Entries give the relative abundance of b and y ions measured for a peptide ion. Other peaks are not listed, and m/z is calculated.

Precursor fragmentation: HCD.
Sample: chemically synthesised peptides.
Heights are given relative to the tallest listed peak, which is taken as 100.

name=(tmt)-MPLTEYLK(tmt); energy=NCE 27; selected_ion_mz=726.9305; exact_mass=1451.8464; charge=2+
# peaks
361.21 -- 100 = b1
376.28 -- 17 = y1
458.26 -- 2 = b2
489.36 -- 8 = y2
546.83 -- 11 = y7++
571.35 -- 4 = b3
652.42 -- 11 = y3
672.40 -- 3 = b4
781.47 -- 4 = y4
801.44 -- 6 = b5
882.51 -- 5 = y5
964.50 -- 3 = b6
995.60 -- 1 = y6
1077.59 -- 3 = b7
1092.65 -- 35 = y7

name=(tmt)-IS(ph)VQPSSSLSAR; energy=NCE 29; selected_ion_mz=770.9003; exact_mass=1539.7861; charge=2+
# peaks
175.12 -- 48 = y1
246.16 -- 8 = y2
333.19 -- 11 = y3
343.25 -- 82 = b1
446.27 -- 8 = y4
510.25 -- 14 = b2
516.28 -- 3 = y10++
533.30 -- 6 = y5
609.32 -- 7 = b3
620.34 -- 9 = y6
737.38 -- 58 = b4
804.42 -- 100 = y8
932.48 -- 38 = y9
1031.55 -- 38 = y10
1198.55 -- 4 = y11

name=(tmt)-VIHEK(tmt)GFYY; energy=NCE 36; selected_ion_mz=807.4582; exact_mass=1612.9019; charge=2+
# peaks
329.24 -- 100 = b1
345.14 -- 3 = y2
442.32 -- 57 = b2
533.34 -- 17 = b5++
561.86 -- 29 = b6++
579.38 -- 32 = b3
586.80 -- 7 = y7++
635.39 -- 34 = b7++
708.42 -- 36 = b4
716.92 -- 19 = b8++
906.49 -- 51 = y5
1035.53 -- 39 = y6
1172.59 -- 58 = y7
1285.68 -- 35 = y8

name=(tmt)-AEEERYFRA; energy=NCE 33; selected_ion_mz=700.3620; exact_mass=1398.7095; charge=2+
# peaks
246.16 -- 2 = y2
301.21 -- 3 = b1
393.22 -- 2 = y3
421.22 -- 2 = y6++
422.72 -- 1 = b5++
430.25 -- 7 = b2
485.74 -- 4 = y7++
556.29 -- 4 = y4
559.29 -- 10 = b3
577.79 -- 2 = b7++
655.84 -- 100 = b8++
688.34 -- 10 = b4
712.39 -- 7 = y5
841.43 -- 4 = y6
844.44 -- 2 = b5
970.47 -- 2 = y7

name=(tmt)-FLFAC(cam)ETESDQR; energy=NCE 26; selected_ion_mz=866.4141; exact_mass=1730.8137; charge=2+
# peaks
175.12 -- 6 = y1
303.18 -- 100 = y2
377.24 -- 16 = b1
490.32 -- 16 = b2
505.24 -- 9 = y4
637.39 -- 11 = b3
708.43 -- 8 = b4
735.33 -- 7 = y6
864.37 -- 2 = y7
868.46 -- 4 = b5
997.50 -- 7 = b6
1024.40 -- 5 = y8
1095.44 -- 9 = y9
1098.55 -- 3 = b7
1227.59 -- 7 = b8
1242.51 -- 11 = y10
1314.62 -- 2 = b9
1355.59 -- 10 = y11
1429.65 -- 45 = b10
1557.71 -- 2 = b11

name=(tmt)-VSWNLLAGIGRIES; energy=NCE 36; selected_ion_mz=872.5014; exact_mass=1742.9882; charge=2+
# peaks
235.09 -- 2 = y2
329.24 -- 100 = b1
348.18 -- 4 = y3
416.27 -- 55 = b2
504.28 -- 6 = y4
561.30 -- 18 = y5
602.35 -- 18 = b3
674.38 -- 6 = y6
698.92 -- 50 = b11++
716.39 -- 61 = b4
731.40 -- 27 = y7
755.46 -- 10 = b12++
802.44 -- 37 = y8
819.98 -- 60 = b13++
829.48 -- 100 = b5
915.53 -- 32 = y9
942.56 -- 41 = b6
1013.60 -- 27 = b7
1028.61 -- 18 = y10
1070.62 -- 31 = b8
1142.65 -- 24 = y11
1183.70 -- 8 = b9
1240.73 -- 4 = b10
1328.73 -- 19 = y12
1415.76 -- 53 = y13

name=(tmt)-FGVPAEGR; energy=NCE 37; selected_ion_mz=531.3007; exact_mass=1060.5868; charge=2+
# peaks
175.12 -- 29 = y1
232.14 -- 95 = y2
361.18 -- 2 = y3
377.24 -- 17 = b1
432.22 -- 2 = y4
434.26 -- 38 = b2
529.27 -- 38 = y5
533.33 -- 100 = b3
628.34 -- 5 = y6
630.38 -- 3 = b4
685.36 -- 31 = y7
701.42 -- 27 = b5
830.46 -- 29 = b6

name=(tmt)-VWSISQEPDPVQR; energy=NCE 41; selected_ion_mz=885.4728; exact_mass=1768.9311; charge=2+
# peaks
175.12 -- 20 = y1
303.18 -- 4 = y2
329.24 -- 26 = b1
402.25 -- 1 = y3
499.30 -- 100 = y4
515.32 -- 12 = b2
602.35 -- 19 = b3
711.38 -- 4 = y6
715.43 -- 6 = b4
802.47 -- 6 = b5
930.52 -- 3 = b6
1055.51 -- 2 = y9
1059.57 -- 3 = b7
1255.63 -- 1 = y11
1271.65 -- 2 = b9
1441.71 -- 1 = y12

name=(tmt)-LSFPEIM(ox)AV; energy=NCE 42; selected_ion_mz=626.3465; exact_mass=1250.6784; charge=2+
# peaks
118.09 -- 6 = y1
189.12 -- 8 = y2
336.16 -- 4 = y3
343.25 -- 19 = b1
430.29 -- 33 = b2
577.35 -- 81 = b3
674.41 -- 4 = b4
803.45 -- 100 = b5
916.53 -- 10 = b6